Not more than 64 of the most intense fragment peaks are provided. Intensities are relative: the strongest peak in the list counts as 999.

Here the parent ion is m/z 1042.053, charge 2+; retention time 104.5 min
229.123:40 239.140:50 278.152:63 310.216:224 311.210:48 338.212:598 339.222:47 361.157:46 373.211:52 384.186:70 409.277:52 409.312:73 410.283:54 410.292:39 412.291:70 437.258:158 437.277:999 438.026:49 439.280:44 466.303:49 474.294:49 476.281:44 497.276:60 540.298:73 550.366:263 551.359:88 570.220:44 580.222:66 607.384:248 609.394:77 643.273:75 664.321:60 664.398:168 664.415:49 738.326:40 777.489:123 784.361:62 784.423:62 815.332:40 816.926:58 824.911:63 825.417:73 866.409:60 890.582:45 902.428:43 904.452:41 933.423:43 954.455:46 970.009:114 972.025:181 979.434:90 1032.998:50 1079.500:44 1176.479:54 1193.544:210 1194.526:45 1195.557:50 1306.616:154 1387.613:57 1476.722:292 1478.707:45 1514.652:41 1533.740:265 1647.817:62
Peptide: [+27.9949]-LPVVIGGLLDVDC[+71.0371]SEDVIK
Est. probability: 0.90
Calculated monoisotopic mass: 2082.0919 Da
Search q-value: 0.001
Protein: Clathrin heavy chain 1 (CLTC, Q00610)
Position in protein: 812-830
Observed mass: 2082.091 Da
Residues the ladder does not order: L1-P2, D10-V11, D12-E15, D16-K19
Fragment annotation:
y4	474.294
y8	979.434
y10 +DV	1193.544
y11 +L	1306.616
y13 +GL	1476.722
y14 +G	1533.740
b2 +[+27.9949]-LP	239.140
b3 +V	338.212
b4 +V	437.277
b5 +I	550.366
b6 +G	607.384
b7 +G	664.398
b8 +L	777.489
b9 +L	890.582
a3	310.216
internal-PVVIG	466.303

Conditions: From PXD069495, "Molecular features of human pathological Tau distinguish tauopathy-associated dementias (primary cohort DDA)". This one is from Homo sapiens. Cortex homogenised, sarkosyl-insoluble fraction isolated by ultracentrifugation, FASP trypsin digestion with acrylamide alkylation, C18 desalting; nanoElute C18 90 min gradient on timsTOF Pro in DDA-PASEF mode. Experimental condition: material: cerebral cortex; clinical group: Alzheimer disease; extract: sarkosyl-insoluble fraction. Cleaved with trypsin. Measurements were performed with timsTOF Pro as the instrument.